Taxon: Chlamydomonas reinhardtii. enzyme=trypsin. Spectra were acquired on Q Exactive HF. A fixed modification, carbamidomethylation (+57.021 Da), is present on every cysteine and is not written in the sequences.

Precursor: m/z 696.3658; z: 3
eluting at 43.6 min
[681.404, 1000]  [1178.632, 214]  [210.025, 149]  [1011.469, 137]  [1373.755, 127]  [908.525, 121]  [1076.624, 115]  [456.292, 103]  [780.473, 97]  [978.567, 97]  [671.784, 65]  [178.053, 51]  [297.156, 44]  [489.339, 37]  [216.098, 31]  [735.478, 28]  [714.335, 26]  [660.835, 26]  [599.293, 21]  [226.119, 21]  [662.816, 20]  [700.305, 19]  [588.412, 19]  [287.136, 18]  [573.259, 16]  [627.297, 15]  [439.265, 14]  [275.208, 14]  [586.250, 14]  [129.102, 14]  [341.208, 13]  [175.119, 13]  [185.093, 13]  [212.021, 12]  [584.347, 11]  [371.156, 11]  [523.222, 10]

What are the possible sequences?
SPEGSQKPAEPAQVPQPIAR
Match confidence: 0.99

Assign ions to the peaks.
y1 at 175.119; y4 at 456.292; y5 at 584.347; y6 at 681.404; y6^2+ at 341.208; y7 at 780.473; y8 at 908.525; y10 at 1076.624; y13 at 1373.755; b2 at 185.093; b4 at 371.156; b6 at 586.250; b7 at 714.335; b10 at 1011.469; y4-NH3 at 439.265; int. SQ at 216.098; int. PQ at 226.119; int. PAQ at 297.156

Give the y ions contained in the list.
y1, y4, y5, y6, y7, y8, y10 and y13.

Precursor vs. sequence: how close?
Theoretical m/z 696.3675; mass error -2.5 ppm.

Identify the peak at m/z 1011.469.
That peak, m/z 1011.469, is b10: the first 10 residues (SPEGSQKPAE), charge 1+.

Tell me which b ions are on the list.
b2, b4, b6, b7 and b10.